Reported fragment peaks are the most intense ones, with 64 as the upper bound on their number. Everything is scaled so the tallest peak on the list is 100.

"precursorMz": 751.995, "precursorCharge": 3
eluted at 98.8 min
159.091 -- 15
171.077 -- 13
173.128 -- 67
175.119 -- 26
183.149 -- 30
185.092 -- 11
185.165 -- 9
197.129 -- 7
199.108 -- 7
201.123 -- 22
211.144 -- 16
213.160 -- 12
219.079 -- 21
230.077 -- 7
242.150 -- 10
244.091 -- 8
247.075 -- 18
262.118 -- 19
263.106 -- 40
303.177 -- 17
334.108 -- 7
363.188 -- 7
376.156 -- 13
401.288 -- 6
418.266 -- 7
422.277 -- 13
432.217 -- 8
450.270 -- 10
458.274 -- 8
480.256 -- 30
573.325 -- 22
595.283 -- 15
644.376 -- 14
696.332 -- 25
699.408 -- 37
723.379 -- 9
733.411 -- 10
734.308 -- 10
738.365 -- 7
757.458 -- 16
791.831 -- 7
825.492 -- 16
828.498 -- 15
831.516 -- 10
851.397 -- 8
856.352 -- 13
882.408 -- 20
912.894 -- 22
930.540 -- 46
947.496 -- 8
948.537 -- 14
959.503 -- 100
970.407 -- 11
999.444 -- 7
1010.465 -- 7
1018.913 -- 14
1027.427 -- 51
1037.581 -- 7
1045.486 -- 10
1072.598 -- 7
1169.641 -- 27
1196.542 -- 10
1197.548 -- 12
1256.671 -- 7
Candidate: TVNDLEDSYGQQWTYEQR, carrying a sodium ion in place of a proton (+21.982 Da) at an undetermined site
Probability: 0.90
Source protein: Sodium/potassium-transporting ATPase subunit alpha-3 (Atp1a3, Q6PIC6)
Annotation: immonium W = 159.09, a2 = 173.13, y1 = 175.12, b2 = 201.12, y2 = 303.18, y3 = 432.22, y4 = 595.28, y5 = 696.33, y12++ = 791.83, y13++ = 856.35, y6 = 882.41, y14++ = 912.89, y15++ = 970.41, y7 = 1010.47, y16-NH3++ = 1018.91, y16++ = 1027.43

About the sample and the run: The sample derives from Mus musculus. Sample conditions: genotype: wild type. The digest was prepared with trypsin. Instrument: Q Exactive Plus; fragmentation: HCD.